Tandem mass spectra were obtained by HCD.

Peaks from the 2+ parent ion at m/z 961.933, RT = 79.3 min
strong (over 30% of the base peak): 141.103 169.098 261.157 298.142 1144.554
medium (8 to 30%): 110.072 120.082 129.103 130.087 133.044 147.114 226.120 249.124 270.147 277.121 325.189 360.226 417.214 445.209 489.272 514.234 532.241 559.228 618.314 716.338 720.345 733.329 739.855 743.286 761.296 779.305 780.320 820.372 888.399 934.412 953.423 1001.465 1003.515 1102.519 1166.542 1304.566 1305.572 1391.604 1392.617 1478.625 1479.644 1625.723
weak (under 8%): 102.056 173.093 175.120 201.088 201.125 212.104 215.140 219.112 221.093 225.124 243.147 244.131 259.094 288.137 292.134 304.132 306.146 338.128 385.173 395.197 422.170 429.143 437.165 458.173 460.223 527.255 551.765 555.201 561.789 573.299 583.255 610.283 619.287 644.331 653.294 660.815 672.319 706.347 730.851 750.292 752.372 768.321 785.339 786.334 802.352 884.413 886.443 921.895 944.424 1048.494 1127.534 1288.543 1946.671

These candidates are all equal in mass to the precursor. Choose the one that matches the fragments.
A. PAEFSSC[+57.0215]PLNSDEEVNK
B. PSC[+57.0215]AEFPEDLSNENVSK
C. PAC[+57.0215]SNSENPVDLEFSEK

Final answer: A, PAEFSSC[+57.0215]PLNSDEEVNK. Number of matched b and y ions: 18 for A, 1 for B and 3 for C.

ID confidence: 99%
Fragment ions: [(102.056, "Imm-E"), (120.082, "Imm-F"), (129.103, "y(1)-H2O"), (130.087, "y(1)-NH3"), (133.044, "Imm-C(cam)"), (141.103, "a(2)"), (147.114, "y(1)"), (169.098, "b(2)"), (173.093, "internal AE-CO"), (201.088, "internal AE"), (243.147, "y(2)-H2O"), (244.131, "y(2)-NH3"), (249.124, "internal EF-CO"), (259.094, "internal EE"), (261.157, "y(2)"), (270.147, "a(3)"), (277.121, "internal EF"), (298.142, "b(3)"), (325.189, "internal PLN"), (360.226, "y(3)"), (417.214, "a(4)"), (445.209, "b(4)"), (489.272, "y(4)"), (514.234, "b(5)-H2O"), (532.241, "b(5)"), (618.314, "y(5)"), (733.329, "y(6)"), (761.296, "b(7)-H2O"), (779.305, "b(7)"), (802.352, "y(7)-H2O"), (820.372, "y(7)"), (934.412, "y(8)"), (953.423, "p-NH3^2+"), (1127.534, "y(10)-NH3"), (1144.554, "y(10)"), (1304.566, "y(11)"), (1305.572, "y(11) isotope"), (1391.604, "y(12)"), (1392.617, "y(12) isotope"), (1478.625, "y(13)"), (1625.723, "y(14)")]